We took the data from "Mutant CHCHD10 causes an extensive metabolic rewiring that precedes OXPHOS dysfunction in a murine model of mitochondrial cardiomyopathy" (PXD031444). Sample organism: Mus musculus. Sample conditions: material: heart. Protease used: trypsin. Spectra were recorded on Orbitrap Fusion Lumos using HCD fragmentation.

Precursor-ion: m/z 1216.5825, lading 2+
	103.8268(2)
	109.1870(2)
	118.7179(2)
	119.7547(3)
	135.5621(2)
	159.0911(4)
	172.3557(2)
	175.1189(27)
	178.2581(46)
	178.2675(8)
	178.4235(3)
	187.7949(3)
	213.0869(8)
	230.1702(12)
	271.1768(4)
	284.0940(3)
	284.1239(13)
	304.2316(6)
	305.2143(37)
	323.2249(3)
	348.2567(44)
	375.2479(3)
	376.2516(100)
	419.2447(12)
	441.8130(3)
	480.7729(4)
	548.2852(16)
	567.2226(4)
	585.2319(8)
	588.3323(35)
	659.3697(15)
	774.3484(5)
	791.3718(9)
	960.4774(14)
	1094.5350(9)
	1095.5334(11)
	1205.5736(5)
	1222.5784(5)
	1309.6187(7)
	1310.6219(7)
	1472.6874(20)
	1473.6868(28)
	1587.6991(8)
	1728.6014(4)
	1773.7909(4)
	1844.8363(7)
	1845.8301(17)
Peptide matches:
- (+304.21)-APDAWDYSQGFVNEEMIR | 0.99
Modified residues: a TMTpro tag on the N-terminus | Molecular formula: C102[13C]7H159N25[15N]2O34S | Precursor mass error: +2.7 ppm | Share of listed intensity explained: 78% | Bonds covered: 12 of 17 | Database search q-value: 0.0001 | Taxon: Mus musculus
Ions assigned: y1+ (175.12), y3+ (419.24), y4+ (548.29), y6+ (791.37), y9+ (1094.54), y10+ (1222.58), y11+ (1309.62), y12+ (1472.69), y13+ (1587.70), y14+ (1773.79), y15+ (1844.84), b1+ (376.25), b3+ (588.33), b4+ (659.37), b6+ (960.48), y2-NH3+ (271.18), y6-NH3+ (774.35), y10-NH3+ (1205.57), a1+ (348.26), internal PD (213.09), internal PDA (284.12), internal PDAWD (585.23), W immonium (159.09), tag ion (305.21), y9+ 13C (1095.53), y11+ 13C (1310.62), y12+ 13C (1473.69)